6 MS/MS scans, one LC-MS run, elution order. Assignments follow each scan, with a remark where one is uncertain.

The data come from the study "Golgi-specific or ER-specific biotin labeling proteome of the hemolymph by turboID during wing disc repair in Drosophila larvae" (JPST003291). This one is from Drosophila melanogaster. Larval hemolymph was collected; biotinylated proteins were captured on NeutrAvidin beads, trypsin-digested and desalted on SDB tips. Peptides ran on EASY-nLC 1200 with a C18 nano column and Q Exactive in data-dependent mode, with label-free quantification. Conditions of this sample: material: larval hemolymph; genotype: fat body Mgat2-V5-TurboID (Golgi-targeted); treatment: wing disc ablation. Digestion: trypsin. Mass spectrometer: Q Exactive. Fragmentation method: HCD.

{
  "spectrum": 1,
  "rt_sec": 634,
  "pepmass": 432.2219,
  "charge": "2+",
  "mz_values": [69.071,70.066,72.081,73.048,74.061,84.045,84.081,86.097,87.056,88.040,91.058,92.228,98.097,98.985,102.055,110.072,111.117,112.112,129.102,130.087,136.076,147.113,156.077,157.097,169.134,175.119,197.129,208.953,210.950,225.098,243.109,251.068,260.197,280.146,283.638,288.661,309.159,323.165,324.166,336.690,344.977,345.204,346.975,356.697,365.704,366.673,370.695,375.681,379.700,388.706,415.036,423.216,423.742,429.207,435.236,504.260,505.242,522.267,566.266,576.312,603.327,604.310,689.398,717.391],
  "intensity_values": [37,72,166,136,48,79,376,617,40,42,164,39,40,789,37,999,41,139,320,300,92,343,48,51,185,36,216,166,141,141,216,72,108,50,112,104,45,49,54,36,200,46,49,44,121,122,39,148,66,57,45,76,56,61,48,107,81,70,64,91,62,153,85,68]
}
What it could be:
#1 [Delta:H(2)C(2)]-IGTHSVHS | 0.80
Peak assignments: imm(H) 110.072, imm(L/I) 86.097, y2 243.109, b2 197.129, a2 169.134, imm(V) 72.081, y2-H2O 225.098, a1 112.112, y5++ 283.638, b5-H2O 504.260, precursor-H2O++ 423.216, b5 522.267, b7++ 379.700, y5 566.266, b6-H2O 603.327, y4 429.207, y3-H2O 324.166, imm(T) 74.061, b4 435.236, y1-H2O 88.040, b7-H2O++ 370.695

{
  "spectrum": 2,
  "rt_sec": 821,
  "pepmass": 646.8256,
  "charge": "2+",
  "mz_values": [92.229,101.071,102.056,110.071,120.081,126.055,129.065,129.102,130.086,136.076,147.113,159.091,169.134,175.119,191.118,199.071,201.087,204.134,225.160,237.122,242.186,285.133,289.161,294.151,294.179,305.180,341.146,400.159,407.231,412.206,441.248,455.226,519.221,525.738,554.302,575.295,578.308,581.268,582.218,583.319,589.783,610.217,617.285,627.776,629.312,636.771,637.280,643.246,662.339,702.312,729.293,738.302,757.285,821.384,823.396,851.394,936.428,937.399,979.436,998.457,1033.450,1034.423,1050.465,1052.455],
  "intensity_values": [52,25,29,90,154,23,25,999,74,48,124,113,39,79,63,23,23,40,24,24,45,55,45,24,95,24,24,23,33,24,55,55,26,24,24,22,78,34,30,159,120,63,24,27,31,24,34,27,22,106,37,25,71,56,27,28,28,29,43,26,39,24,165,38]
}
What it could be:
#1 IKNDQDHFFK selected as M+1 | 0.99
Mods: none; Elemental formula: C59H86N16O17; Source protein: Tiggrin (Tig, Q9VMD9); Protein positions: 737-746; Stretches of unproven order: Q5-D6
Peak assignments: y1-H2O 129.102, y8 1050.465, imm(F) 120.081, y1 147.113, y9++ 589.783, y2 294.179, imm(H) 110.071, y4 578.308, y1-NH3 130.086, y6 821.384, y3 441.248, b2 242.186, y8-NH3 1033.450, y9-NH3++ 581.268, y7 936.428, b7 851.394, b8 998.457, imm(Q) 101.071, b2-NH3 225.160, y8++ 525.738, int DHF 400.159

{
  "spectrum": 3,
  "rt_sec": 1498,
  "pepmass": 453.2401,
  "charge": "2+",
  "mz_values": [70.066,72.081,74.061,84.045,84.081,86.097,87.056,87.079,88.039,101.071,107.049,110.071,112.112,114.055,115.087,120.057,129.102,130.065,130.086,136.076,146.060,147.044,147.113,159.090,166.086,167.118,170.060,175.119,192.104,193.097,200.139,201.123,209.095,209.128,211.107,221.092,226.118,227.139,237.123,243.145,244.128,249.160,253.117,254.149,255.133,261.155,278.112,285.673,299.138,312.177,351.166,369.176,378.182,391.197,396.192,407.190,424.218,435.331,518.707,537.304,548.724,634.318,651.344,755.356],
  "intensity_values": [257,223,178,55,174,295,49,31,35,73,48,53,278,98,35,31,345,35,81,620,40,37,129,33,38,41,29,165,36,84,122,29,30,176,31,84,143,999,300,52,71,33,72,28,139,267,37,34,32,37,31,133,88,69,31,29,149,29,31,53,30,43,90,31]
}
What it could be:
#1 [Delta:H(2)C(2)]-DLNLYNK | 0.85
Mods: an acetaldehyde adduct on the N-terminus; Precursor mass error: +0.2 ppm; Source protein: Larval serum protein 1 beta chain (Lsp1beta, P11996); Protein positions: 277-283; Stretches of unproven order: D1-L2
Peak assignments: a2 227.139, imm(Y) 136.076, y1-H2O 129.102, b2-H2O 237.123, imm(L/I) 86.097, y2 261.155, imm(K-NH3) 84.081, y3 424.218, b2 255.133, b3 369.176, y1 147.113, a1 114.055, y5 651.344, y1-NH3 130.086, y2-NH3 244.128, int NLY 391.197, y4 537.304, y2-H2O 243.145, imm(N) 87.056, y5-NH3 634.318, int YN 278.112, imm(D) 88.039, b3-H2O 351.166, y3-NH3 407.190

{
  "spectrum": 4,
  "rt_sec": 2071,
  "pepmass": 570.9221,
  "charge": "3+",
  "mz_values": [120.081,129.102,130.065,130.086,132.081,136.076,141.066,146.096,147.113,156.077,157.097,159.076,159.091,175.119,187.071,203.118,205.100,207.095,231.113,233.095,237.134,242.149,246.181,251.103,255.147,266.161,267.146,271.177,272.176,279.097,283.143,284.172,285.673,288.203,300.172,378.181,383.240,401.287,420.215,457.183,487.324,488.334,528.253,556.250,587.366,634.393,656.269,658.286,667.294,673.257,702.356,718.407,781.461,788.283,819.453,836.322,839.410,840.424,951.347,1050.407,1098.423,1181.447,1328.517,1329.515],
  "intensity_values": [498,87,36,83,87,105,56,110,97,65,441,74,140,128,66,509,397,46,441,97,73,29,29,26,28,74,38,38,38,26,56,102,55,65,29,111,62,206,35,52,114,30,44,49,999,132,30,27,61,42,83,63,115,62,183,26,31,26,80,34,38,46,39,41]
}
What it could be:
#1 [Delta:H(2)C(2)]-FGFYDTDHGFDVHK | 0.80
Peak assignments: a2 203.118, imm(F) 120.081, b2 231.113, b3 378.181, a1 146.096, imm(Y) 136.076, y2 284.172, y1 147.113, y1-H2O 129.102, y1-NH3 130.086, y6 702.356, y2-H2O 266.161, y3 383.240, y11++ 667.294, int DHGF 457.183, y9++ 528.253, b11 13C 1329.515, b11 1328.517, y2-NH3 267.146, y7++ 420.215, y7 839.410, b5 656.269, y11-H2O++ 658.286

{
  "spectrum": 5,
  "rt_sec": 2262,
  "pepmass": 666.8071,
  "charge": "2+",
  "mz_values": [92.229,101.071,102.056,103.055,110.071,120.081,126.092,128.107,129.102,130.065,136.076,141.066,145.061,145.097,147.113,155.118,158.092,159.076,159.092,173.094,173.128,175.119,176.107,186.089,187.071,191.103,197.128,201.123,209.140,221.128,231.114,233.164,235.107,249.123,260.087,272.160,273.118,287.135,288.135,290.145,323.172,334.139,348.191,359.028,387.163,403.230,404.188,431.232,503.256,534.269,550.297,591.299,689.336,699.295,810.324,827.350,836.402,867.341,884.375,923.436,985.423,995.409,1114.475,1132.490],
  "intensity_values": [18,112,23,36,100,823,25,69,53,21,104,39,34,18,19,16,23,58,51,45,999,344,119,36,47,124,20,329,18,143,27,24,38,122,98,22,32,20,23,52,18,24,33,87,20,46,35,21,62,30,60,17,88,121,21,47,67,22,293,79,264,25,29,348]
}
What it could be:
#1 TVFTGQC[+45.9877]FIDR | 0.90
Source protein: Avidin (AVD, P02701); Protein positions: 101-111
Peak assignments: a2 173.128, imm(F) 120.081, y9 1132.490, y1 175.119, b2 201.123, y7 884.375, y8 985.423, int FT-CO 221.128, int FT 249.123, y5 699.295, imm(Q) 101.071, y4 550.297, int TG 159.076, y2 290.145, y6 827.350, y3 403.230, int TG-H2O 141.066, int GQ 186.089, b3 348.191, y2-NH3 273.118, y9-H2O 1114.475, int FT-H2O 231.114, y1-NH3 158.092, y7-NH3 867.341, b4-H2O 431.232, y6-NH3 810.324, int TGQ 287.135

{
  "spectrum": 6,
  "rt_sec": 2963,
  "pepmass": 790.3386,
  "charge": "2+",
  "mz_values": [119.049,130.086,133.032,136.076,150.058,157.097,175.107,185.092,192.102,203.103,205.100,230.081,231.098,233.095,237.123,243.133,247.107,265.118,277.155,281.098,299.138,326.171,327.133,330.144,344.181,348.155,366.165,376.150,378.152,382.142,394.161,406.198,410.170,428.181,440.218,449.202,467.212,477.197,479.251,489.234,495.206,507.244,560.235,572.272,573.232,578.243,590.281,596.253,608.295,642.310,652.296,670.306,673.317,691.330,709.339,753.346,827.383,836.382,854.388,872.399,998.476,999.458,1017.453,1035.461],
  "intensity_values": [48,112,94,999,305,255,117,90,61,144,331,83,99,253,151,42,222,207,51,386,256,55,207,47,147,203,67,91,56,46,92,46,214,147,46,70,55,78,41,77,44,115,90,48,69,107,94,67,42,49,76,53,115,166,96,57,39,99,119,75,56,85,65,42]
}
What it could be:
#1 TTYTELYYYTMM | 0.99
Mods: none; Elemental formula: C73H102N12O23S2; Precursor mass error: +0.3 ppm; Stretches of unproven order: none
Peak assignments: imm(Y) 136.076, y2 281.098, int TM-CO 205.100, y1 150.058, int YY-CO 299.138, int TM 233.095, int TY-H2O 247.107, int YYT-H2O 410.170, int TY 265.118, int YY 327.133, b3-H2O 348.155, b6-H2O 691.330, int TY-CO 237.123, int TEL 344.181, int YYT 428.181, b2 203.103, b7-H2O 854.388, a2 175.107, int YTEL 507.244, b5-H2O 578.243, int TE 231.098, b6 709.339, int YTE 394.161, int YTE-H2O 376.150, b2-H2O 185.092, b7 872.399, b4-H2O 449.202, b3 366.165, b5 596.253, b8-H2O 1017.453, b4 467.212, int TEL-H2O 326.171, int LY 277.155, int ELY 406.198, y3 382.142, int LYY 440.218, int TYTE 495.206, int EL 243.133, b8 1035.461